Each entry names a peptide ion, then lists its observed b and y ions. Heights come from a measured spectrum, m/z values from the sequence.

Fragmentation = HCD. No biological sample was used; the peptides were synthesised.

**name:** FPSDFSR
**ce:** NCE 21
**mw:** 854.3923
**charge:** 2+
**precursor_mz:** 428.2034
mz	relative abundance	annotation
175.119	2	y1
245.128	9	b2
332.160	1	b3
354.669	100	y6++
409.219	4	y3
447.187	1	b4
524.246	5	y4
611.278	37	y5
708.331	21	y6
//

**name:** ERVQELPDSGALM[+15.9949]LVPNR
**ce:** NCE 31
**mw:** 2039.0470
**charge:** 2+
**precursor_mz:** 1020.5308
mz	relative abundance	annotation
175.119	17	y1
286.151	8	b2
385.219	3	b3
386.215	34	y3
485.283	7	y4
591.791	3	b11++
598.367	4	y5
642.321	20	b5
643.332	4	y12++
721.851	4	b13++
755.405	15	b6
956.009	11	y17++
967.484	100	b8
1073.577	40	y10
1285.657	15	y12
1398.741	3	y13
1654.847	4	b15
//

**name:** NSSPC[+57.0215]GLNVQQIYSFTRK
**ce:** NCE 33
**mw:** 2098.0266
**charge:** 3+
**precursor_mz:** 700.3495
mz	relative abundance	annotation
147.113	29	y1
202.082	74	b2
289.114	6	b3
303.214	6	y2
401.216	5	y6++
404.262	12	y3
551.330	11	y4
638.362	55	y5
777.425	15	y13++
801.425	100	y6
857.441	18	y14++
905.967	55	y15++
914.509	47	y7
929.415	5	b9
949.483	9	y16++
1042.568	46	y8
1170.627	45	y9
1185.532	4	b11
1269.695	15	y10
1383.738	15	y11
1553.844	12	y13
//

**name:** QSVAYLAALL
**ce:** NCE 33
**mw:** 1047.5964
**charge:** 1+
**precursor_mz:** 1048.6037
mz	relative abundance	annotation
216.098	67	b2
245.186	28	y2
315.166	80	b3
386.203	100	b4
549.267	39	b5
662.351	26	b6
804.425	39	b8
//

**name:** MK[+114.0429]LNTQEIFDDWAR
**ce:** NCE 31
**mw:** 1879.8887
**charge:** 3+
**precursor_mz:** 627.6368
mz	relative abundance	annotation
175.119	16	y1
246.156	3	y2
351.684	11	b5++
374.186	6	b2
405.182	6	y6++
415.713	8	b6++
432.235	18	y3
461.725	2	y7++
480.234	11	b7++
487.270	6	b3
547.262	25	y4
601.313	9	b4
610.311	3	b9++
662.289	49	y5
702.360	8	b5
809.358	100	y6
830.419	9	b6
922.442	29	y7
959.461	35	b7
1051.484	25	y8
1072.546	4	b8
//

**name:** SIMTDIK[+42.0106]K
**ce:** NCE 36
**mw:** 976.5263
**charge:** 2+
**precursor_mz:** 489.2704
mz	relative abundance	annotation
147.113	7	y1
201.123	47	b2
317.218	100	y2
332.164	1	b3
430.302	26	y3
433.212	16	b4
545.329	24	y4
646.377	50	y5
777.417	67	y6
//

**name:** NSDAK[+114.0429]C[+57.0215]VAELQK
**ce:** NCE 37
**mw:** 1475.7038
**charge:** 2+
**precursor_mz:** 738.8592
mz	relative abundance	annotation
147.113	39	y1
202.082	55	b2
275.171	37	y2
317.109	33	b3
388.146	12	b4
388.255	48	y3
517.298	41	y4
545.290	21	y8++
588.335	70	y5
630.284	10	b5
681.838	5	y11++
687.404	38	y6
847.434	100	y7
889.383	4	b7
1089.572	19	y8
1160.609	14	y9
1275.636	5	y10
//

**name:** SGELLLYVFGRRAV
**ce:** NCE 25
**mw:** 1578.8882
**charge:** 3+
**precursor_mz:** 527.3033
mz	relative abundance	annotation
145.061	18	b2
274.103	33	b3
353.211	1	y6++
387.187	14	b4
402.746	3	y7++
484.277	27	y8++
500.271	6	b5
540.819	67	y9++
597.361	100	y10++
653.903	86	y11++
718.425	38	y12++
746.935	25	y13++
//

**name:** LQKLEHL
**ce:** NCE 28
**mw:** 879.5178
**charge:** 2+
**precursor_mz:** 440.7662
mz	relative abundance	annotation
132.102	2	y1
242.150	47	b2
269.161	16	y2
320.195	5	y5++
370.245	2	b3
375.219	43	b6++
384.224	47	y6++
398.203	9	y3
483.329	3	b4
511.287	20	y4
612.372	4	b5
639.382	100	y5
749.430	8	b6
767.441	15	y6
//

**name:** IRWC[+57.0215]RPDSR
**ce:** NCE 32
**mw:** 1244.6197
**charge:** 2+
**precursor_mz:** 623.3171
mz	relative abundance	annotation
175.119	21	y1
262.151	100	y2
270.192	5	b2
386.705	4	b5++
474.231	8	y4
492.745	22	b7++
536.261	23	b8++
772.404	4	b5
976.442	8	y7
984.483	28	b7
1071.515	5	b8
//

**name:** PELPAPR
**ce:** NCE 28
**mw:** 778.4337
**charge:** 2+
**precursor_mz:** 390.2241
mz	relative abundance	annotation
175.119	12	y1
220.634	5	y4++
227.103	77	b2
272.172	8	y2
340.187	9	b3
440.262	100	y4
553.346	60	y5
682.388	36	y6
//

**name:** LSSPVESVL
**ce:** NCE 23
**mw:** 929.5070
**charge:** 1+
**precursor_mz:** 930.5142
mz	relative abundance	annotation
385.208	2	b4
447.245	7	y4
484.277	23	b5
613.319	40	b6
643.366	84	y6
700.351	33	b7
730.398	37	y7
799.420	100	b8
817.430	2	y8
//

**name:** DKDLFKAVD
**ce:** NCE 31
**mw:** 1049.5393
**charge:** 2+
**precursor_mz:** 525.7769
mz	relative abundance	annotation
134.045	19	y1
233.113	36	y2
244.129	55	b2
304.150	8	y3
359.156	53	b3
374.205	4	b6++
409.724	27	b7++
432.245	51	y4
459.258	59	b8++
468.263	60	y8++
472.240	26	b4
579.314	56	y5
619.309	28	b5
692.398	34	y6
747.404	24	b6
807.425	100	y7
818.441	38	b7
917.509	8	b8
//